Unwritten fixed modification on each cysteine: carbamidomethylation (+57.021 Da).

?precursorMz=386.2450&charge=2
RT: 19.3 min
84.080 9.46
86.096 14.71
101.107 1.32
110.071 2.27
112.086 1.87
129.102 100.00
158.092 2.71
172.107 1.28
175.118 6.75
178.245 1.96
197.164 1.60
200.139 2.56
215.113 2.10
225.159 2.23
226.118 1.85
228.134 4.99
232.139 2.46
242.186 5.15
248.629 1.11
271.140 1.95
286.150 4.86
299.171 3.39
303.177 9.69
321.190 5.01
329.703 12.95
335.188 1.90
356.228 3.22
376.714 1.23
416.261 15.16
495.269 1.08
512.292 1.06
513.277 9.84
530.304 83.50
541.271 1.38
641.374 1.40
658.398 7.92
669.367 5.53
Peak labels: {"175.118": "y1 +R", "232.139": "y2 +G", "303.177": "y3 +A", "416.261": "y4 +L", "530.304": "y5 +N", "658.398": "y6 +K", "329.703": "y6 2+", "242.186": "b2 +LK", "356.228": "b3 +N", "158.092": "y1-NH3", "215.113": "y2-NH3", "286.150": "y3-NH3", "513.277": "y5-NH3", "641.374": "y6-NH3", "321.190": "y6-NH3 2+", "225.159": "b2-NH3", "200.139": "internal-NL-CO", "228.134": "internal-NL", "299.171": "internal-NLA", "84.080": "imm K-NH3", "86.096": "imm L/I", "101.107": "imm K", "112.086": "imm R-NH3"}
Proposed peptide: LKNLAGR, near certain, 99%
Mods: none; Chemical formula: C33H62N12O9; Explained intensity: 63%; Bonds covered: 6 of 6; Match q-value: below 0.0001; Measured neutral mass: 770.475 Da; Order not fixed by the main ion series: none

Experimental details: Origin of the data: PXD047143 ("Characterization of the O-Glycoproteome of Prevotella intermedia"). Organism(s): Prevotella intermedia ATCC 25611 = DSM 20706. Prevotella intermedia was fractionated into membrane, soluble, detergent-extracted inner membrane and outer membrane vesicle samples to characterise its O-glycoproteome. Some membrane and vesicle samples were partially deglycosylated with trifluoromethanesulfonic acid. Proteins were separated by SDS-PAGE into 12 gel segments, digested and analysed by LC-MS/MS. Recorded for this sample: strain: ATCC 25611. Protease: trypsin. The mass spectrometer used for acquisition was Orbitrap Fusion Lumos.